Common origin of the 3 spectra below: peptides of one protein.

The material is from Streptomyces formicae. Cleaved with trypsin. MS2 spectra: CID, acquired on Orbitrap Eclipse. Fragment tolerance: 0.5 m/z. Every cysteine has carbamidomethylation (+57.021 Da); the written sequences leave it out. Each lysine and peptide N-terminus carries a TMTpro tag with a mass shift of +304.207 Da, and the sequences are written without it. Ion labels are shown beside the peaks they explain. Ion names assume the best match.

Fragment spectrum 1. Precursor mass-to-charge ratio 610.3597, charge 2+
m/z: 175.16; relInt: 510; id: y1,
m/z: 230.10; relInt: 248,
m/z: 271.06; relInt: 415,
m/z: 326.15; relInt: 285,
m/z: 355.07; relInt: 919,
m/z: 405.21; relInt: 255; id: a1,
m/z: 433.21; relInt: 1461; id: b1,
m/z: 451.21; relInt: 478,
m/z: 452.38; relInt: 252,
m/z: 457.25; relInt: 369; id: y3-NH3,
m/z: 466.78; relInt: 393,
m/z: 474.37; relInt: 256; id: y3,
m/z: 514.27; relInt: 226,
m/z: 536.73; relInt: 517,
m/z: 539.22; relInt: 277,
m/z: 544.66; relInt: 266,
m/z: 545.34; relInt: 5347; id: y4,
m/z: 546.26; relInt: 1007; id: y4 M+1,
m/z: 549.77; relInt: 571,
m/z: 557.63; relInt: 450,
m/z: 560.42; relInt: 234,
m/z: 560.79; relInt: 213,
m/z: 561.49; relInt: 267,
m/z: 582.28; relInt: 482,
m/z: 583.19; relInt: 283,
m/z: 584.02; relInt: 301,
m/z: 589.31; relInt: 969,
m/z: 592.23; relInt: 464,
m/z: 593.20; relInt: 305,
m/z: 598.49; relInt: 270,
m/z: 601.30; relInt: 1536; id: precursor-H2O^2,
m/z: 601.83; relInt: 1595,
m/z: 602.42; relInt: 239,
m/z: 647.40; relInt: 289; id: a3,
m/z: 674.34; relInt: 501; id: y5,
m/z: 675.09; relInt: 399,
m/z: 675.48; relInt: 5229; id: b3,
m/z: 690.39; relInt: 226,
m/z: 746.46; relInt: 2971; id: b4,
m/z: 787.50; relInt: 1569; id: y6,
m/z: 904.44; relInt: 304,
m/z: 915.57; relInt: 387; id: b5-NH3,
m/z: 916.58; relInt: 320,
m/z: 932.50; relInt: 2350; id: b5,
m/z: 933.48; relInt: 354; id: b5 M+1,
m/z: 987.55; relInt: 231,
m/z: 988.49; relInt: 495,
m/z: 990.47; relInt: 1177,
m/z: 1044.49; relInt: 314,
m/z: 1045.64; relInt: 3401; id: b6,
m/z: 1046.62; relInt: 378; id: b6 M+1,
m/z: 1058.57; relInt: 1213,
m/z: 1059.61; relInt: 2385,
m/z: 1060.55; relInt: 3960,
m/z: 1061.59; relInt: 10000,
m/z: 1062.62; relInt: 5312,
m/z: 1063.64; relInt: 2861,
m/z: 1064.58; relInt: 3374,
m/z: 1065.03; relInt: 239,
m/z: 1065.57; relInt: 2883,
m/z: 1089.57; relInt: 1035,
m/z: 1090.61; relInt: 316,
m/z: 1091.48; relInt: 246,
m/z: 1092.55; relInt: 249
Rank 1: QLEAWLR [near certain]

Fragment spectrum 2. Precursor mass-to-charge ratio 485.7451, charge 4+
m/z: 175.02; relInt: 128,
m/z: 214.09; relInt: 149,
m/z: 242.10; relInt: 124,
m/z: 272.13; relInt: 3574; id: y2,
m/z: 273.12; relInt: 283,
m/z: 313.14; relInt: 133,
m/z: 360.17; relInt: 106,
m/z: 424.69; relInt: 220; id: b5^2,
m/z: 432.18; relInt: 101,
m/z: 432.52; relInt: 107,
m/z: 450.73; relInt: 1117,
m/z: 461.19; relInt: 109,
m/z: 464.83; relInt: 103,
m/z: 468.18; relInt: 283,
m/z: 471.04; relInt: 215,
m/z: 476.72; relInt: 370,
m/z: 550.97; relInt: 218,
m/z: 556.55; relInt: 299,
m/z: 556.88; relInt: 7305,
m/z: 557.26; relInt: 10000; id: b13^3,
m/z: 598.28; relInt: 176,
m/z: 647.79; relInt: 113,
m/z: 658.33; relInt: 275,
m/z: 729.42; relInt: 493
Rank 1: GYGHEPLHVSGDDPR [near certain]

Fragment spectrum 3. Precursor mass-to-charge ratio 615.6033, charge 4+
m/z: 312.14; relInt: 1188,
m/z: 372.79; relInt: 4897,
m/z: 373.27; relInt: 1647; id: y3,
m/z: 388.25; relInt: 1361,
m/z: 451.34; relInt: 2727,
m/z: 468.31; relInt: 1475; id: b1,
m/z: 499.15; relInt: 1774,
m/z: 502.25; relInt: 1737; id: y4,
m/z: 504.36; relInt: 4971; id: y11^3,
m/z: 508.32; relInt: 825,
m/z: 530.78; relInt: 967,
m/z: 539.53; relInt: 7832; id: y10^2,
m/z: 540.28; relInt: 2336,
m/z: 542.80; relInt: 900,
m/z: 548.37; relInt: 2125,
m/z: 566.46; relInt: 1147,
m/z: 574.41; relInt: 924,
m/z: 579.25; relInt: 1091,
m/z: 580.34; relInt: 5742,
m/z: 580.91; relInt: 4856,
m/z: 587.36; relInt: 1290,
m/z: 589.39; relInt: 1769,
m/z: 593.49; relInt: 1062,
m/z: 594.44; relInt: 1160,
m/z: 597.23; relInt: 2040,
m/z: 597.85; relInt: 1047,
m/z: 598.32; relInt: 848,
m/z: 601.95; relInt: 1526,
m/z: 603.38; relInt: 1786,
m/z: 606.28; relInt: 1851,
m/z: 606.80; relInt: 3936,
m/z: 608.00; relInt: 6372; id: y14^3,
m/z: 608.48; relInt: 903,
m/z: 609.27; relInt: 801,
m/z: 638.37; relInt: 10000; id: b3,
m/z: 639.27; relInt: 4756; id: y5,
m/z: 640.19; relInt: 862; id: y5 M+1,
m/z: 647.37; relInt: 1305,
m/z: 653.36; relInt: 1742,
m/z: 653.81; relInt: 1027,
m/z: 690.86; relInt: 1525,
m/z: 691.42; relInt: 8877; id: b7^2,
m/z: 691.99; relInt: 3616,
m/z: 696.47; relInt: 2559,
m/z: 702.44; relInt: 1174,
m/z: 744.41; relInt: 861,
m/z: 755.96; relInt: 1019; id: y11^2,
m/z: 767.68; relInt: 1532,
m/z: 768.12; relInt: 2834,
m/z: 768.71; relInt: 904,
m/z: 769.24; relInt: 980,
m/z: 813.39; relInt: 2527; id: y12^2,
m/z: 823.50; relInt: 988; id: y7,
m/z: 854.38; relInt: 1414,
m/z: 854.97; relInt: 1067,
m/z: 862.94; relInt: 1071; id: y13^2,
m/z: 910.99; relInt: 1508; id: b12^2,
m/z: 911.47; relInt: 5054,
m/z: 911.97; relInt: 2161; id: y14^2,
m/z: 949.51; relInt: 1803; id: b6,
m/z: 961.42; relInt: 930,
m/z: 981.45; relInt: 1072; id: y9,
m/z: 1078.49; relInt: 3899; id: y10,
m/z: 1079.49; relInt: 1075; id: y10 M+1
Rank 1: YAVPVDKPGTALHEPTR [near certain]

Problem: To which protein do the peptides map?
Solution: Probable phosphoketolase (KY5_7543c, A0A291QLH4).

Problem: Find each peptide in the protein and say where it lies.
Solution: GYGHEPLHVSGDDPR (223-237), QLEAWLR (318-324), YAVPVDKPGTALHEPTR (376-392).

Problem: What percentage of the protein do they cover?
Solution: 39 of 784 residues (5%).